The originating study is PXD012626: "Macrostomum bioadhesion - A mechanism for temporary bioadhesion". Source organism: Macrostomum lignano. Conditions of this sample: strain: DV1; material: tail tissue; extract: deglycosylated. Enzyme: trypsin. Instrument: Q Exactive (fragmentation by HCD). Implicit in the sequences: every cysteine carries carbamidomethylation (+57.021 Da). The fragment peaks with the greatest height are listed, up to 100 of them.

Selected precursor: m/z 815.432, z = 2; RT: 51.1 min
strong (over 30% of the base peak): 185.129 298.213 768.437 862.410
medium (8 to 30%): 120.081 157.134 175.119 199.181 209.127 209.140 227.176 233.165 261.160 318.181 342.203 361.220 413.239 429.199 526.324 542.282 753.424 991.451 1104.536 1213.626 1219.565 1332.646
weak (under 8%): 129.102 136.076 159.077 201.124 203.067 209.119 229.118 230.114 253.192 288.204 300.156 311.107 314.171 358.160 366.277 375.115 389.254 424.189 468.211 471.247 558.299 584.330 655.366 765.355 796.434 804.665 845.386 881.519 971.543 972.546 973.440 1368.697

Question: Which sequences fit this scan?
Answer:
  AILIDLEPGTMDSVR - 0.99

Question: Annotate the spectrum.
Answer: 175.119 = y1; 361.220 = y3; 765.355 = y7; 862.410 = y8; 991.451 = y9; 1104.536 = y10; 1219.565 = y11; 1332.646 = y12; 185.129 = b2; 298.213 = b3; 526.324 = b5; 845.386 = y8-NH3; 973.440 = y9-H2O; 157.134 = a2; 159.077 = int(GT); 199.181 = int(IL-CO); 201.124 = int(ID-CO); 203.067 = int(DS); 227.176 = int(IL); 229.118 = int(ID); 342.203 = int(LID); 358.160 = int(DLE); 471.247 = int(IDLE)

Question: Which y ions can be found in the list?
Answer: y1, y3, y7, y8, y9, y10, y11 and y12.